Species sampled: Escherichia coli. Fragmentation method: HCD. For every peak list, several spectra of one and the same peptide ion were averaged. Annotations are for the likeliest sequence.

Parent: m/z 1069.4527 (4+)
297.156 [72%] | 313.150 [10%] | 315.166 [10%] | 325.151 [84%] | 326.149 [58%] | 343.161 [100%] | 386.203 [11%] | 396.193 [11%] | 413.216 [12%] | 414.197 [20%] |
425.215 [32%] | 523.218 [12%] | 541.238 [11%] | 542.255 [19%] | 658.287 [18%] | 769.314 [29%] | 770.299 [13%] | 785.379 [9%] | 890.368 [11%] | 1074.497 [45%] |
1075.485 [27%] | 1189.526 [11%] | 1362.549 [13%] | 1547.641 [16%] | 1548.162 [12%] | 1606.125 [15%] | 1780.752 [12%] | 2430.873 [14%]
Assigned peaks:
- 413.216: y3 +EHK
- 542.255: y4 +E
- 785.379: y6 +KD
- 1074.497: y9 +GMT
- 1189.526: y10 +D
- 890.368: y16^2
- 343.161: b3 +ENV
- 414.197: b4 +A
- 325.151: b3-H2O
- 396.193: b4-H2O
- 315.166: a3
- 386.203: a4
- 326.149: PNN internal
- 425.215: PNNV internal
- 1075.485: y9 isotope
Potential peptides: {"ENVAPNNVDNN(deam)GVNTGSGGTMLHSDGSSMNNDGMTKDEEHK": 0.25, "ENVAPNNVDNNGVN(deam)TGSGGTMLHSDGSSMNNDGMTKDEEHK": 0.15, "ENVAPN(deam)NVDNNGVNTGSGGTMLHSDGSSMNNDGMTKDEEHK": 0.05}